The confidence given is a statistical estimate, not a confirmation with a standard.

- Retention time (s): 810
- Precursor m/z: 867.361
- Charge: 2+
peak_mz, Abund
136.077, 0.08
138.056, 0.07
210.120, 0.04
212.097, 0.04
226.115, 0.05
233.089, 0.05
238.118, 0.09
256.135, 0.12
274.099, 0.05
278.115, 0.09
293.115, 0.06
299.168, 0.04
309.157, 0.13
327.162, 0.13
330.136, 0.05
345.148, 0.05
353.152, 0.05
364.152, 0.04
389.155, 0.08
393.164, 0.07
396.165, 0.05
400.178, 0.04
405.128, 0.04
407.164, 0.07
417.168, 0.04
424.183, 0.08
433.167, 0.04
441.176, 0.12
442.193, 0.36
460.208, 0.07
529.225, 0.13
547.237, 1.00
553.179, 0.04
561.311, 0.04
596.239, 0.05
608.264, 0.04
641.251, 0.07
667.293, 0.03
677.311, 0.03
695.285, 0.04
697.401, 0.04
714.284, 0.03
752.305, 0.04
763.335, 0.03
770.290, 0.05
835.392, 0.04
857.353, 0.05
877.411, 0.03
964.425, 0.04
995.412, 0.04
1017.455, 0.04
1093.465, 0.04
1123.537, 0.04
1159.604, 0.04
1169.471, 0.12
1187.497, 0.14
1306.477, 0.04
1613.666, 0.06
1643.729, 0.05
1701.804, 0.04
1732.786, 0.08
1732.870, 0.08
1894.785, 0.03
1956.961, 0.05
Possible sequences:
  YNYEAESSSGVPGTADS, probability 90%
Calculated monoisotopic mass: 1732.7064 Da; Matched intensity: 48%; Cleavages seen: 6 of 16; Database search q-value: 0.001; Taxon: Homo sapiens; Precursor neutral mass: 1732.707 Da; Residues whose order the peaks leave open: Y1-N2, E4-A5, S7-V11, P12-G13, T14-S17
Interpreted peaks: 136.077 [imm Y] | 274.099 [y3-H2O+] | 278.115 [b2+] | 364.152 [internal YEA] | 393.164 [y4+] | 441.176 [b3+] | 442.193 [internal PGTAD] | 529.225 [y6-H2O+] | 547.237 [y6+] | 641.251 [b5+] | 770.290 [b6+] | 964.425 [y11+] | 1093.465 [y12+] | 1169.471 [b11-H2O+] | 1187.497 [b11+]

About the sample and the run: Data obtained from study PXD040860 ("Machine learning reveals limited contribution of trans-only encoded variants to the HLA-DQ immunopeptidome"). organism=Homo sapiens. Sample conditions: run type: fraction series; strain: IHW09052; material: HLA-homozygous B lymphoblastoid cells; medium: RPMI with 15% fetal bovine serum and sodium pyruvate; extract: HLA-DQ-bound peptides (SPVL3 antibody affinity eluate); fraction: RP-HPLC fraction 19. These peptides were analyzed without prior protease digestion. Analysis was carried out on TripleTOF 5600.